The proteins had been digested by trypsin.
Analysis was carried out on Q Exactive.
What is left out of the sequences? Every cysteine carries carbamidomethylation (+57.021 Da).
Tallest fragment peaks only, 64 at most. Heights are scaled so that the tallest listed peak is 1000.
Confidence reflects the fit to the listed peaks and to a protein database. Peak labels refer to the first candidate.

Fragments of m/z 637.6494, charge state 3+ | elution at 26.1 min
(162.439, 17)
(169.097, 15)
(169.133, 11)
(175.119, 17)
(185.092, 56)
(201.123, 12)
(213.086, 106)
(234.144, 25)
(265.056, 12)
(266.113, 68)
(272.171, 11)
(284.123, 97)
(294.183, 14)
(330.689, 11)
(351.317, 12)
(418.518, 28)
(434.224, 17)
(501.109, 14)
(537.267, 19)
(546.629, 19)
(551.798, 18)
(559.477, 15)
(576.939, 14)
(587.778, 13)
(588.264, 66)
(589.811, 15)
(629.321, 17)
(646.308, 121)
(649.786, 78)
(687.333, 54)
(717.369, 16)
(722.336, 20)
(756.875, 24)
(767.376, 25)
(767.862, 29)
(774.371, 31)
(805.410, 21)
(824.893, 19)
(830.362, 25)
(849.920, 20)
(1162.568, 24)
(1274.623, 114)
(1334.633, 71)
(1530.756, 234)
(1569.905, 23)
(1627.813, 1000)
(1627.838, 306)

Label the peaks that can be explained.
y2 +SK (234.14), y4 +AE (434.22), y6 +PD (646.31), y11 (1162.57), y13 +AT (1334.63), y14++ +V (717.37), y15 +P (1530.76), y16 +P (1627.81), y17++ +A (849.92), b2 +DP (213.09), b3 +A (284.12), y10-H2O++ (537.27), y15-H2O++ (756.88), y16-H2O++ (805.41), b3-H2O (266.11), a2 (185.09), int(PA) (169.10), int(PPV) (294.18)

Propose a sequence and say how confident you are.
DPAPPVATATESKPDAESK
P(correct): 99%
Not ruled out: nothing close

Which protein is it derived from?
Brain acid soluble protein 1 homolog (LOC113083333, A0A6P6NPS1, Carassius auratus), residues 143 to 161.

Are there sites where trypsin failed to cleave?
There are none.